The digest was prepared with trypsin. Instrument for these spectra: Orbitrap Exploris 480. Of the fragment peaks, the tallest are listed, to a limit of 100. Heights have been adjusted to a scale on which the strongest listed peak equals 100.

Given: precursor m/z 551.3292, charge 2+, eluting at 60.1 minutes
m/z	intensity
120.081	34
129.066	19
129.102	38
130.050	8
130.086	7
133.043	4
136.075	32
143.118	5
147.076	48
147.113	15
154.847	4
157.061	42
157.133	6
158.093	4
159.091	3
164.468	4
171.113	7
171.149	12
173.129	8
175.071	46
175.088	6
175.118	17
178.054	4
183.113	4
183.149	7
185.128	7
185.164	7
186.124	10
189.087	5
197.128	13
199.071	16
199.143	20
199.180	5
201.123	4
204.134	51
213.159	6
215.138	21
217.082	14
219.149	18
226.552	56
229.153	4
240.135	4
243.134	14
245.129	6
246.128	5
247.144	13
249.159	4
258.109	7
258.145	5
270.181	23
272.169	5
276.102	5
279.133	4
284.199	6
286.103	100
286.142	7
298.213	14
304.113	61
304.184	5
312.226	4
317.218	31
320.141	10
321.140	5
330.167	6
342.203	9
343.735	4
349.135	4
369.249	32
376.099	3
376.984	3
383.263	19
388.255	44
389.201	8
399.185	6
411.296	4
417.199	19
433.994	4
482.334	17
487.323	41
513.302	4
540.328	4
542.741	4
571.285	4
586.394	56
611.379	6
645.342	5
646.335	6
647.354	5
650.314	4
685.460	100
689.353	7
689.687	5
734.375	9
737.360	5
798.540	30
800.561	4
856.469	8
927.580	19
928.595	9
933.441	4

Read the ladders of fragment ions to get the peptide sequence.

The neutral mass calculated from the precursor m/z 551.3292 and charge 2+ is 1100.644 Da.

Series: y; read from: C-terminus; start: water plus a proton (19.018):
y1 147.113: +128.095 = K
y2 204.134: +57.021 = G
y3 317.218: +113.084 = L/I
y4 388.255: +71.037 = A
y5 487.323: +99.068 = V
y6 586.394: +99.071 = V
y7 685.460: +99.066 = V
y8 798.540: +113.080 = L/I
y9 927.580: +129.040 = E
Taking the last y ion from MH+ leaves 174.07 = a mass that would fit S + S

b ladder, read from the N-terminal end, beginning with a proton (1.007):
b2 175.071: +174.064 = a mass that would fit S + S
b3 304.113: +129.042 = E
b4 417.199: +113.086 = L/I

That gives [174.064 Da]ELVVVALGK; these steps do not settle the rest. Mass does not tell L from I, so L stands for either.

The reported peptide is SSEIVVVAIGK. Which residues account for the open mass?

Gap 174.064 -> SS (174.064)
Whole peptide: calculated 1100.644 Da, measured 1100.644.

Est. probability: 99%
Fragment annotation:
| m/z | ion |
|---|---|
| 286.103 | b3-H2O+ |
| 685.460 | y7+ |
| 304.113 | b3+ |
| 586.394 | y6+ |
| 204.134 | y2+ |
| 147.076 | a2+ |
| 175.071 | b2+ |
| 388.255 | y4+ |
| 157.061 | b2-H2O+ |
| 487.323 | y5+ |
| 129.102 | y1-H2O+ |
| 369.249 | internal VVVA |
| 317.218 | y3+ |
| 798.540 | y8+ |
| 270.181 | internal VVA |
| 215.138 | internal EI-CO |
| 199.143 | internal VV |
| 383.263 | internal VVAI |
| 927.580 | y9+ |
| 417.199 | b4+ |
| 199.071 | internal SE-H2O |
| 147.113 | y1+ |
| 217.082 | internal SE |
| 298.213 | internal VVV |
| 243.134 | internal EI |
| 171.149 | internal VV-CO |
| 186.124 | y2-H2O+ |
| 342.203 | internal EIV |
| 389.201 | a4+ |
| 130.086 | y1-NH3+ |
| 185.128 | internal AI |
| 185.164 | internal IV-CO |
| 171.113 | internal VA |
| 213.159 | internal IV |
| 157.133 | internal AI-CO |
| 330.167 | internal SEI |
| 399.185 | b4-H2O+ |
| 284.199 | internal VAI |
| 143.118 | internal VA-CO |
| 189.087 | internal SE-CO |
| 312.226 | internal IVV |
| 411.296 | internal IVVV |